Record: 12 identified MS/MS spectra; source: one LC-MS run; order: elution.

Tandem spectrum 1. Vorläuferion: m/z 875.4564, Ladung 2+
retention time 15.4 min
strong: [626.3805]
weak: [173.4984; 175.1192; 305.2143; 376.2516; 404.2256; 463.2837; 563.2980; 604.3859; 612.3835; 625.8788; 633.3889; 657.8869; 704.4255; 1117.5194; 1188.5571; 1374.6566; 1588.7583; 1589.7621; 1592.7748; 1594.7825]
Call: [TMTpro]-ASVAAQQQEETQR
Confidence: 0.90
Error: +0.3 ppm
Backbone bonds with an ion: 7 of 12
Identified fragments: y1 = 175.1192, y3 = 404.2256, y9 = 1117.5194, y10 = 1188.5571, y12 = 1374.6566, b1 = 376.2516, b2 = 463.2837, b4 = 633.3889, b5 = 704.4255, cleaved tag = 305.2143

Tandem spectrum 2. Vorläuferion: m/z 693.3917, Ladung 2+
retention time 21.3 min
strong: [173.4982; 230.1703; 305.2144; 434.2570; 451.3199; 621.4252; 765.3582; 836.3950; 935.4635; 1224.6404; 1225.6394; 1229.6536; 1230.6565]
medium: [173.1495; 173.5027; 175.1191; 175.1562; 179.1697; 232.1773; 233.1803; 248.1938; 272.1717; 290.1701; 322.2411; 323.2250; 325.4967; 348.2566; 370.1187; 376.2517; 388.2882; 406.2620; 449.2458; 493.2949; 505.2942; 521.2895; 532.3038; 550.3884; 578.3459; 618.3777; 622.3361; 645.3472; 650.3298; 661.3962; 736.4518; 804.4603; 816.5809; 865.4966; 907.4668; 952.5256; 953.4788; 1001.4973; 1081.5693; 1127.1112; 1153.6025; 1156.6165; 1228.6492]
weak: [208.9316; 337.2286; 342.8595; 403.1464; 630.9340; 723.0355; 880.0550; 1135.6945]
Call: [TMTpro]-ESEDAVK[TMTpro]
Confidence: 0.99
Error: -0.5 ppm
Backbone bonds with an ion: 6 of 6
Identified fragments: y1 = 451.3199, y2 = 550.3884, y3 = 621.4252, y4 = 736.4518, y5 = 865.4966, y6 = 952.5256, b1 = 434.2570, b2 = 521.2895, b3 = 650.3298, b4 = 765.3582, b5 = 836.3950, b6 = 935.4635, a1 = 406.2620, a2 = 493.2949, a3 = 622.3361, a6 = 907.4668, internal SEDA = 403.1464, cleaved tag = 305.2144

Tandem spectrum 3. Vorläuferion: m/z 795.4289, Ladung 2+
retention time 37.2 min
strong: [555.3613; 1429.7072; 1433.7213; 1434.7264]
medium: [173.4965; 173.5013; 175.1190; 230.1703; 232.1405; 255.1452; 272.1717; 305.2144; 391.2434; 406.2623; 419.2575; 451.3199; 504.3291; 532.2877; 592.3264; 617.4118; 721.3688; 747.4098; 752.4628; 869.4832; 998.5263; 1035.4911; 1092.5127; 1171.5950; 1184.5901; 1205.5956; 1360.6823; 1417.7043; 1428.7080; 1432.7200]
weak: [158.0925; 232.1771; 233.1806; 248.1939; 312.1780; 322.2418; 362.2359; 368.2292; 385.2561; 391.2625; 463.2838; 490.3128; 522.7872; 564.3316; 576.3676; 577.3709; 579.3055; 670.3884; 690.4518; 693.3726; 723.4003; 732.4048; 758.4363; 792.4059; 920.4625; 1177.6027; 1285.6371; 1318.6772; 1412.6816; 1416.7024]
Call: [TMTpro]-TGEEAQDGLLPR
Confidence: 0.99
Error: +3.2 ppm
Backbone bonds with an ion: 11 of 11
Identified fragments: y1 = 175.1190, y2 = 272.1717, y3 = 385.2561, y5 = 555.3613, y6 = 670.3884, y8 = 869.4832, y9 = 998.5263, y11 = 1184.5901, b1 = 406.2623, b2 = 463.2838, b3 = 592.3264, b4 = 721.3688, b5 = 792.4059, b6 = 920.4625, b7 = 1035.4911, b8 = 1092.5127, b9 = 1205.5956, b10 = 1318.6772, y1-NH3 = 158.0925, y2-NH3 = 255.1452, y3-NH3 = 368.2292, a3 = 564.3316, a4 = 693.3726, a9 = 1177.6027, cleaved tag = 305.2144

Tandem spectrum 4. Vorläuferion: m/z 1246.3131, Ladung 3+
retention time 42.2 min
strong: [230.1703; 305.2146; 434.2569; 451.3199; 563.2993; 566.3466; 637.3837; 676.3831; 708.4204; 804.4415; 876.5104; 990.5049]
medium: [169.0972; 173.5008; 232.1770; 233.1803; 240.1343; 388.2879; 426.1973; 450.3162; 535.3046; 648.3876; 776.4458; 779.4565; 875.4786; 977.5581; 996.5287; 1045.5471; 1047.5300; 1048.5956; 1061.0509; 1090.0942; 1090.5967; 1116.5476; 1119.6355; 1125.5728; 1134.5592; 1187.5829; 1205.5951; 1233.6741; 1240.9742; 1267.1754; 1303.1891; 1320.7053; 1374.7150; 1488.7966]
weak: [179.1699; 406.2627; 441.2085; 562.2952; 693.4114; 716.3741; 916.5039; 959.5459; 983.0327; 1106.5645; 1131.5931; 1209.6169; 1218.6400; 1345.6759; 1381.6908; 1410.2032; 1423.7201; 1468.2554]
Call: [TMTpro]-EELQANGSAPAADK[TMTpro]EEPASGGAATPAAADK[TMTpro]
Confidence: 0.99
Error: -5.3 ppm
Backbone bonds with an ion: 21 of 29
Identified fragments: y1 = 451.3199, y2 = 566.3466, y3 = 637.3837, y4 = 708.4204, y5 = 779.4565, y6 = 876.5104, y7 = 977.5581, y8 = 1048.5956, y9 = 1119.6355, y11 = 1233.6741, y12 = 1320.7053, y14 = 1488.7966, y17(2+) = 1090.0942, y20(2+) = 1218.6400, y21(2+) = 1267.1754, y24(2+) = 1374.7150, b1 = 434.2569, b2 = 563.2993, b3 = 676.3831, b4 = 804.4415, b5 = 875.4786, y7-H2O = 959.5459, b8-NH3 = 1116.5476, b9-NH3 = 1187.5829, a1 = 406.2627, a2 = 535.3046, a3 = 648.3876, a4 = 776.4458, internal AP = 169.0972, internal APA = 240.1343, internal PAAAD = 426.1973, internal PASGGA = 441.2085, internal PAADK[TMTpro]E = 916.5039, cleaved tag = 305.2146, y17(2+)+i = 1090.5967

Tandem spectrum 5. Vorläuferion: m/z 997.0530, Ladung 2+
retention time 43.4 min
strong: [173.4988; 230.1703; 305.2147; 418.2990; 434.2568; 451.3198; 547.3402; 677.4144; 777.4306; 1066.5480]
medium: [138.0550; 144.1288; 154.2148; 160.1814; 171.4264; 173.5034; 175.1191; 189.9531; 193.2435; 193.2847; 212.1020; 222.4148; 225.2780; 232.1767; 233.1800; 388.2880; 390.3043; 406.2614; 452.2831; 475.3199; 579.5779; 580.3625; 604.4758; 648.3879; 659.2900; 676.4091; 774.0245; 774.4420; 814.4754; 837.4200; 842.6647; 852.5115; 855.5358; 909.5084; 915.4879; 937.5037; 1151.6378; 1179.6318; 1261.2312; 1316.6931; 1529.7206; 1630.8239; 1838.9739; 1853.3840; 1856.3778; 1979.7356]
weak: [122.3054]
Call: [TMTpro]-LGGQNYELHPEK[TMTpro]
Confidence: 0.99
Error: -0.6 ppm
Backbone bonds with an ion: 9 of 11
Identified fragments: y1 = 451.3198, y2 = 580.3625, y3 = 677.4144, y4 = 814.4754, b1 = 418.2990, b2 = 475.3199, b5 = 774.4420, b6 = 937.5037, b7 = 1066.5480, b8 = 1179.6318, b9 = 1316.6931, a1 = 390.3043, a6 = 909.5084, a8 = 1151.6378, cleaved tag = 305.2147

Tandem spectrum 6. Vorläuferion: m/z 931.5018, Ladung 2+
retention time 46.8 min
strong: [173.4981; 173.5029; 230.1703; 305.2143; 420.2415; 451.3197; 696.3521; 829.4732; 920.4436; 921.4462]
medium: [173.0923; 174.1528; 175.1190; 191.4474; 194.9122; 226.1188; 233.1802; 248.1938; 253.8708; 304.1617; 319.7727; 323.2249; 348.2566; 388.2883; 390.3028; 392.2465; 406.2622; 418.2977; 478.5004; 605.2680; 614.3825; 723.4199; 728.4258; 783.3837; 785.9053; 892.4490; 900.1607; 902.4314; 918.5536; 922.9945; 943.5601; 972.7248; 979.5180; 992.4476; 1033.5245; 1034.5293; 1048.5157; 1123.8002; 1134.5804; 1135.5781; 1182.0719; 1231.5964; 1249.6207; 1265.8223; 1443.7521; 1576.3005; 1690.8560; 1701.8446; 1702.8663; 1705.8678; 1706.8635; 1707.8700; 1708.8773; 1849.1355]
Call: [TMTpro]-DFESHITNYK[TMTpro]
Confidence: 0.99
Error: +1.3 ppm
Backbone bonds with an ion: 8 of 9
Identified fragments: y1 = 451.3197, y2 = 614.3825, y3 = 728.4258, y4 = 829.4732, b1 = 420.2415, b3 = 696.3521, b4 = 783.3837, b5 = 920.4436, b6 = 1033.5245, b7 = 1134.5804, b5-H2O = 902.4314, b8-NH3 = 1231.5964, a1 = 392.2465, a5 = 892.4490, parent-NH3(2+) = 922.9945, cleaved tag = 305.2143, b5+i = 921.4462, b6+i = 1034.5293, b7+i = 1135.5781

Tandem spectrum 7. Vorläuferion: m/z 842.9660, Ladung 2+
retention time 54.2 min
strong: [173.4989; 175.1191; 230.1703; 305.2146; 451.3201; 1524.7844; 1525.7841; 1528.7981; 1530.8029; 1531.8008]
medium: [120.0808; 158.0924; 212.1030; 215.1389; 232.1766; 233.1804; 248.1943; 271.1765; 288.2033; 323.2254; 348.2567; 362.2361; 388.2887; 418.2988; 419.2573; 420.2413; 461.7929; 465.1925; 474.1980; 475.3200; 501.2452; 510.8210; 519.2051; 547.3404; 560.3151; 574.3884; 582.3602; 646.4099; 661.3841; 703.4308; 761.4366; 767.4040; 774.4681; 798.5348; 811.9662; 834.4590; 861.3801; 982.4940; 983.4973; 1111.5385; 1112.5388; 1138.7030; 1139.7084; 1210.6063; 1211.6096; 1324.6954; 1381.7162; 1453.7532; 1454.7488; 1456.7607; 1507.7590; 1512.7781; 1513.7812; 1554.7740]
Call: [TMTpro]-GLVESQSSFGTLR
Confidence: 0.99
Error: +3.4 ppm
Backbone bonds with an ion: 7 of 12
Identified fragments: y1 = 175.1191, y2 = 288.2033, y7 = 767.4040, y9 = 982.4940, y10 = 1111.5385, y11 = 1210.6063, b1 = 362.2361, b2 = 475.3200, b3 = 574.3884, b4 = 703.4308, y1-NH3 = 158.0924, y2-NH3 = 271.1765, imm F = 120.0808, cleaved tag = 305.2146

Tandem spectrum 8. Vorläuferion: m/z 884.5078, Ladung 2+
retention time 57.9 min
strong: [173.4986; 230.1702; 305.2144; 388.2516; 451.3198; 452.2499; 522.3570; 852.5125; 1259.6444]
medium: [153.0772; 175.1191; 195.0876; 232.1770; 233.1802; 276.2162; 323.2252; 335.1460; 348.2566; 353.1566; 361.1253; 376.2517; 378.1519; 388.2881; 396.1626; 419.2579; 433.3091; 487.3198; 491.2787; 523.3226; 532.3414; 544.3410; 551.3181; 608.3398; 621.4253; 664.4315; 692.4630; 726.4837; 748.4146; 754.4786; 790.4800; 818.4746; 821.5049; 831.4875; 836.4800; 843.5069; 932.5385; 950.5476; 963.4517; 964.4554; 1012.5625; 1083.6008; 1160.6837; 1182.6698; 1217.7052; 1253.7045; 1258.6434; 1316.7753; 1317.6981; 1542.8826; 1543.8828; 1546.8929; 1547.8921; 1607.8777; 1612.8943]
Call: [TMTpro]-NLSEALGDNVK[TMTpro]
Confidence: 0.90
Error: -0.7 ppm
Backbone bonds with an ion: 6 of 10
Identified fragments: y1 = 451.3198, y3 = 664.4315, y5 = 836.4800, b1 = 419.2579, b2 = 532.3414, b4 = 748.4146, b6 = 932.5385, b10 = 1317.6981, y1-H2O = 433.3091, y5-H2O = 818.4746, cleaved tag = 305.2144

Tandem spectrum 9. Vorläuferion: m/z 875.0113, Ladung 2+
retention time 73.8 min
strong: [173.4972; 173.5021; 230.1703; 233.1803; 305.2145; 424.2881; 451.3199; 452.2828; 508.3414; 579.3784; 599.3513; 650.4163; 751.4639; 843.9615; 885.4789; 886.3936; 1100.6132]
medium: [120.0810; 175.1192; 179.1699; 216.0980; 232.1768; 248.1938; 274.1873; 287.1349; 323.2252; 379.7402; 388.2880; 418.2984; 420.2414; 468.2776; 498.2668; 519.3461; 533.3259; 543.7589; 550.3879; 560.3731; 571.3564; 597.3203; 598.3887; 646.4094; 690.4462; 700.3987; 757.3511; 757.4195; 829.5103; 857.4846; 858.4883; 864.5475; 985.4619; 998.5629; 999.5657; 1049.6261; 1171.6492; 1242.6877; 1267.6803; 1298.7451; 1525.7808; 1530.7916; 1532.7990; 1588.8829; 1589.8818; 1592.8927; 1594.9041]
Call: [TMTpro]-FFTGQITAAGK[TMTpro]
Confidence: 0.99
Error: -2.1 ppm
Backbone bonds with an ion: 10 of 10
Identified fragments: y1 = 451.3199, y2 = 508.3414, y3 = 579.3784, y4 = 650.4163, y5 = 751.4639, y6 = 864.5475, y8 = 1049.6261, b1 = 452.2828, b2 = 599.3513, b3 = 700.3987, b4 = 757.4195, b5 = 885.4789, b6 = 998.5629, a1 = 424.2881, a2 = 571.3564, a5 = 857.4846, internal TGQ = 287.1349, imm F = 120.0810, cleaved tag = 305.2145, a5+i = 858.4883, b6+i = 999.5657

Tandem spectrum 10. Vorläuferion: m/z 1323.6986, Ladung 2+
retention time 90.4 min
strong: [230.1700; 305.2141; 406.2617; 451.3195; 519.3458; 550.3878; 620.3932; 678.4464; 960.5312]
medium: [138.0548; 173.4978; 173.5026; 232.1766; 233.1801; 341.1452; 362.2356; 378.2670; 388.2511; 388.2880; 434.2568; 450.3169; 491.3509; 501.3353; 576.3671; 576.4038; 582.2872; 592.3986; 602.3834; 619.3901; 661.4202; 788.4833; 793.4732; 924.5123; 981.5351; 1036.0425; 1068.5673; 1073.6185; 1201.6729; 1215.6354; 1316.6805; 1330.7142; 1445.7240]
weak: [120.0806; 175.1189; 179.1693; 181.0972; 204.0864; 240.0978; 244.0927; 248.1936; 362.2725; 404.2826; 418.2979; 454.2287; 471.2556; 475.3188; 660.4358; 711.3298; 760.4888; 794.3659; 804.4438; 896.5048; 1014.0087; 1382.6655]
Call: [TMTpro]-TLTPAGDLQETFSGMDQVK[TMTpro]
Confidence: 0.99
Error: -1.6 ppm
Backbone bonds with an ion: 16 of 18
Identified fragments: y1 = 451.3195, y2 = 550.3878, y3 = 678.4464, y4 = 793.4732, y5 = 924.5123, y6 = 981.5351, y7 = 1068.5673, y8 = 1215.6354, y9 = 1316.6805, y10 = 1445.7240, y16(2+) = 1014.0087, b1 = 406.2617, b2 = 519.3458, b3 = 620.3932, b5 = 788.4833, b7 = 960.5312, b8 = 1073.6185, b9 = 1201.6729, b10 = 1330.7142, y3-H2O = 660.4358, y3-NH3 = 661.4202, b2-H2O = 501.3353, b3-H2O = 602.3834, a1 = 378.2670, a2 = 491.3509, a3 = 592.3986, a5 = 760.4888, internal DQ = 244.0927, internal PAGD = 341.1452, internal PAGDL = 454.2287, internal PAGDLQ = 582.2872, imm F = 120.0806, cleaved tag = 305.2141

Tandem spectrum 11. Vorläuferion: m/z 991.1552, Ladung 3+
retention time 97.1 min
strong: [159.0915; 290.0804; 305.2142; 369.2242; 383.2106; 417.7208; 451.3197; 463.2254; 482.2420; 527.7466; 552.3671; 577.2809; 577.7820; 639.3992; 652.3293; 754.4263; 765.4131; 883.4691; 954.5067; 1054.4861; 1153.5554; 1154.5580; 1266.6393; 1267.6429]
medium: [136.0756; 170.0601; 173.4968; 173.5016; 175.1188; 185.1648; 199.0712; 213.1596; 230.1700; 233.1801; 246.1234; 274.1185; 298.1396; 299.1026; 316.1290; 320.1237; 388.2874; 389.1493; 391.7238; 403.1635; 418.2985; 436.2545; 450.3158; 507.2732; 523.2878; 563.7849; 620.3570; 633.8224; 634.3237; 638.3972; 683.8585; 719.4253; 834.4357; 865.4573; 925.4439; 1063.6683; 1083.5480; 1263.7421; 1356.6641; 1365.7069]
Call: [TMTpro]-MSEIC[Carbamidomethyl]EVLVYSSWEAEDSTK[TMTpro]
Confidence: 0.99
Error: -1.7 ppm
Backbone bonds with an ion: 17 of 19
Identified fragments: y1 = 451.3197, y2 = 552.3671, y3 = 639.3992, y4 = 754.4263, y5 = 883.4691, y6 = 954.5067, y7 = 1083.5480, y9 = 1356.6641, b1 = 436.2545, b2 = 523.2878, b3 = 652.3293, b4 = 765.4131, b5 = 925.4439, b6 = 1054.4861, b7 = 1153.5554, b8 = 1266.6393, b9 = 1365.7069, y5-H2O = 865.4573, b3-H2O = 634.3237, internal VL-CO = 185.1648, internal VL = 213.1596, internal SW-CO = 246.1234, internal SW = 274.1185, internal C[Carbamidomethyl]E = 290.0804, internal WE = 316.1290, internal C[Carbamidomethyl]EV = 389.1493, internal EIC[Carbamidomethyl] = 403.1635, imm Y = 136.0756, imm W = 159.0915, cleaved tag = 305.2142, b7+i = 1154.5580, b8+i = 1267.6429

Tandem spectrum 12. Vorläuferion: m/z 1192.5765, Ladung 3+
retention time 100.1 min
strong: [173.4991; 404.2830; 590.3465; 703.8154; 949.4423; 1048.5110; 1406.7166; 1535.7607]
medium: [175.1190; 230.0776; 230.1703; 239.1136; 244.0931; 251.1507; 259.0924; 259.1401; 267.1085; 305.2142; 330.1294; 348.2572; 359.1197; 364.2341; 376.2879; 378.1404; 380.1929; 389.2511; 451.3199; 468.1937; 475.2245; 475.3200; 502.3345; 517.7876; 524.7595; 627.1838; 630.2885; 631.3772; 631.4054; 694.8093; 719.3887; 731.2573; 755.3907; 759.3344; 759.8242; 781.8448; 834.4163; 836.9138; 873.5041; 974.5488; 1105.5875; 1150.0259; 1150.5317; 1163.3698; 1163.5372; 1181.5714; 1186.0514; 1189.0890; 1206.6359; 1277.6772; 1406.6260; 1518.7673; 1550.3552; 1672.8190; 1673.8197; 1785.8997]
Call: [TMTpro]-VADEDDVDNEEAALLHEEATMTIEELLTR
Confidence: 0.99
Error: -2.2 ppm
Backbone bonds with an ion: 22 of 28
Identified fragments: y1 = 175.1190, y3 = 389.2511, y4 = 502.3345, y5 = 631.3772, y7 = 873.5041, y8 = 974.5488, y9 = 1105.5875, y10 = 1206.6359, y11 = 1277.6772, y12 = 1406.7166, y13 = 1535.7607, y14 = 1672.8190, y14(2+) = 836.9138, y15 = 1785.8997, b1 = 404.2830, b2 = 475.3200, b3 = 590.3465, b4 = 719.3887, b5 = 834.4163, b6 = 949.4423, b7 = 1048.5110, b8 = 1163.5372, b10 = 1406.6260, b18(2+) = 1150.0259, y2-NH3 = 259.1401, a1 = 376.2879, internal DN = 230.0776, internal HE-CO = 239.1136, internal NE = 244.0931, internal LH = 251.1507, internal EE = 259.0924, internal HE = 267.1085, internal DDV = 330.1294, internal DNE = 359.1197, internal LLH = 364.2341, internal LHE = 380.1929, internal MTIE = 475.2245, cleaved tag = 305.2142, b18(2+)+i = 1150.5317, y14+i = 1673.8197

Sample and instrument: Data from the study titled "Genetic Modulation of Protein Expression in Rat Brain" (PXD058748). Source organism: Rattus norvegicus. Enzymatic digestion was performed using trypsin. For these measurements the instrument was Orbitrap Fusion and fragmentation was done by HCD.